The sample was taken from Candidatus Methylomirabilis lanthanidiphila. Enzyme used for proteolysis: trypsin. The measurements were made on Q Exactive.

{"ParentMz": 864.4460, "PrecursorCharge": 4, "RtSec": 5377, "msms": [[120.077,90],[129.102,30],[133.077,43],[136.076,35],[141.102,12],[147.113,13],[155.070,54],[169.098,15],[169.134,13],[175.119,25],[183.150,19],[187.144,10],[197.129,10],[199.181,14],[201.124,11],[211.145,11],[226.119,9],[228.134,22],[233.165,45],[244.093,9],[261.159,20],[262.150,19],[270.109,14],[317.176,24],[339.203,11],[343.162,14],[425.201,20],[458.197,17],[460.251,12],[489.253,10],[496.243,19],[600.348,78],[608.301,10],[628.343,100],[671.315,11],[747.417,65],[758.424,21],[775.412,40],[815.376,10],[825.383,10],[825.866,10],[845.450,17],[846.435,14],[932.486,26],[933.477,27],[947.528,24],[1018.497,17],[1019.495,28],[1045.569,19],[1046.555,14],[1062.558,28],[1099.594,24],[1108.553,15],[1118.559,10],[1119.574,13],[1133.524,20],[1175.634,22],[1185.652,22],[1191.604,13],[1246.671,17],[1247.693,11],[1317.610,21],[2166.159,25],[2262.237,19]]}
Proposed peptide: RS[Formyl]ADGGVSATTTANPGDPLQANVAIDSLFPAASVR (confidence 25%); alternatively [Formyl]-RSADGGVSATTTANPGDPLQANVAIDSLFPAASVR (confidence 10%); alternatively something unlisted (confidence 65%)
Localization is not certain.
Measured neutral mass: 3453.755 Da
Identified fragments (top candidate):
| m/z | ion |
|---|---|
| 600.348 | y6 |
| 747.417 | y7 |
| 1062.558 | y10 |
| 175.119 | y1 |
| 947.528 | y9 |
| 1175.634 | y11 |
| 1317.610 | b14 |
| 458.197 | b4 |
| 1246.671 | y12 |
| 270.109 | int. PGD |
| 671.315 | b7 |
| 339.203 | int. PLQ |
| 608.301 | int. PGDPLQ |
| 244.093 | int. ADG |